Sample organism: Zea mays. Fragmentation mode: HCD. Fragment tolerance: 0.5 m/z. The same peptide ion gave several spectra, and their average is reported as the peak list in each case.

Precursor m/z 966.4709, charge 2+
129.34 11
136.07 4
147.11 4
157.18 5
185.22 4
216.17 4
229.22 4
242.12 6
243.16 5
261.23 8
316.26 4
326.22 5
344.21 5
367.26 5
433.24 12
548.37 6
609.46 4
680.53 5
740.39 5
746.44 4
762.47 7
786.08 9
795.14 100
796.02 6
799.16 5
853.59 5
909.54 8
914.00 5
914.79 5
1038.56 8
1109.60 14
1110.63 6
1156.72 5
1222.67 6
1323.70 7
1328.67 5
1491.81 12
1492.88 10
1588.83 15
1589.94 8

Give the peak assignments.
{"147.11": "y1 +K", "261.23": "y3 +GG", "433.24": "y5 +GD", "548.37": "y6 +D", "762.47": "y8 +TL", "909.54": "y9 +F", "1038.56": "y10 +E", "1109.60": "y11 +A", "1222.67": "y12 +L", "1323.70": "y13 +T", "1491.81": "y15 +PA", "746.44": "y15^2", "1588.83": "y16 +P", "795.14": "y16^2", "344.21": "b5", "609.46": "b8 +PPA", "786.08": "y16-H2O^2", "326.22": "b5-H2O", "229.22": "a4", "316.26": "a5", "1110.63": "y11 iso1", "1492.88": "y15 iso1", "1589.94": "y16 iso1"}

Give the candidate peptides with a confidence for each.
GAGASPPATLAEFTLDGDGGK (confidence 99%)

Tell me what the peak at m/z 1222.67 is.
Peak at m/z 1222.67, assigned y12: the last 12 residues (LAEFTLDGDGGK), charge 1+.